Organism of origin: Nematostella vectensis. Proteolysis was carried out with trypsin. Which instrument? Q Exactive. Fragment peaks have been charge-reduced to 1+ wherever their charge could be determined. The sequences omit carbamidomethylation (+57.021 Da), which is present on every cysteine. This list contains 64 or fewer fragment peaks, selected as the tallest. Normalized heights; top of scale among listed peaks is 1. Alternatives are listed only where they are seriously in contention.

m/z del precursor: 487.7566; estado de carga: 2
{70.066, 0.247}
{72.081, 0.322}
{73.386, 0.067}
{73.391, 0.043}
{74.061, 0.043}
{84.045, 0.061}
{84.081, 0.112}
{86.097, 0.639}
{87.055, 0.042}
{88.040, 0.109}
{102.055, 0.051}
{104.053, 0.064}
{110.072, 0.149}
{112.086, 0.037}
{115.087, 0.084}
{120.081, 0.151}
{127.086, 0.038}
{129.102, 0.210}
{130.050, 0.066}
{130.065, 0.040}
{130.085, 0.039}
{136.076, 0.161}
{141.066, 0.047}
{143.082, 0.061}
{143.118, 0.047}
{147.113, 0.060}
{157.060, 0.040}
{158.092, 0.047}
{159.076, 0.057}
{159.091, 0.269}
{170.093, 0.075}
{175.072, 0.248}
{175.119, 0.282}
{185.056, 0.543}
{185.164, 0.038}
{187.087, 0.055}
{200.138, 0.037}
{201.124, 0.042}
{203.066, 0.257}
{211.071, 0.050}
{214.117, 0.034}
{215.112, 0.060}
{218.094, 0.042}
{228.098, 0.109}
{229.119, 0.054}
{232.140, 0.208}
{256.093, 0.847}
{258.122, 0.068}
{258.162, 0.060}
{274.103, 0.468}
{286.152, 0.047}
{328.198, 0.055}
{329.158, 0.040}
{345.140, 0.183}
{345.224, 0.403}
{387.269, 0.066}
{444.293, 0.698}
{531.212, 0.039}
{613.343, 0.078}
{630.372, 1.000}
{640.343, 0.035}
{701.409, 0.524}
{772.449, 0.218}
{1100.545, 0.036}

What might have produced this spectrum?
{"DSAAWVLGR": "99%"}

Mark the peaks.
* 630.37 = y5
* 256.09 = b3-18
* 444.29 = y4
* 86.10 = immonium L/I
* 185.06 = b2-18
* 701.41 = y6
* 274.10 = b3
* 345.22 = y3
* 72.08 = immonium V
* 175.12 = y1
* 159.09 = immonium W
* 203.07 = b2
* 175.07 = a2
* 772.45 = y7
* 232.14 = y2
* 345.14 = b4
* 88.04 = a1
* 115.09 = int(AA-28)
* 613.34 = y5-17
* 258.12 = int(AW)
* 143.08 = int(AA)
* 215.11 = y2-17
* 159.08 = int(SA)
* 328.20 = y3-17
* 158.09 = y1-17
* 141.07 = int(SA-18)
* 329.16 = int(AAW)
* 112.09 = immonium R-17

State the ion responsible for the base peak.
m/z 630.372 is y5: the last 5 residues (WVLGR), charge 1+.

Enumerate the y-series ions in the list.
y1, y2, y3, y4, y5, y6 and y7.

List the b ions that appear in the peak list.
b2, b3 and b4.